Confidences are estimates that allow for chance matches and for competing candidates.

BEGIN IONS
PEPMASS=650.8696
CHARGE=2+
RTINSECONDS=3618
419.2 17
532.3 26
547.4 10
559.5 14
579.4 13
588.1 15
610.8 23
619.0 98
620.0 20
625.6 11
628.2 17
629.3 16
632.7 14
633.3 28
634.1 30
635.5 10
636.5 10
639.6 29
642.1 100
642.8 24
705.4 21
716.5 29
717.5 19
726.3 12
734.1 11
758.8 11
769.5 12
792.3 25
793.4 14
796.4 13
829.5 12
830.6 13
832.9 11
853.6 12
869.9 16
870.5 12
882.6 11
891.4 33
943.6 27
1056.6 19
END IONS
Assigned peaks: y4 419.2, y5 +L 532.3, y7 +AI 716.5, y8 +L 829.5, y9 +N 943.6, y10 +L 1056.6, b7 769.5, b8 +L 882.6, precursor-18^2 642.1
Match: M[Oxidation]PLNLAILGTNK (99%)
Mods: oxidation on M1; Monoisotopic mass: 1299.7221 Da; Precursor mass error: +2.0 ppm; Backbone bonds with an ion: 6 of 11; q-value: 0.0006; Order taken from the database: M1-P2, A6-I7, G9-K12

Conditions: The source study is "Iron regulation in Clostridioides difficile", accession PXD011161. This sample is of Clostridioides difficile 050-P50-2011 origin. Experimental condition: material: cells (cytoplasmic proteome); genotype: wild type; treatment: low iron; dose: 0.2 µM iron; time: exponential growth phase; medium: Clostridium difficile minimal medium (CDMM). The sample was digested using trypsin. How were the spectra acquired? On LTQ Orbitrap Elite, using CID. Fragment masses are of low resolution, good to about 0.5 m/z.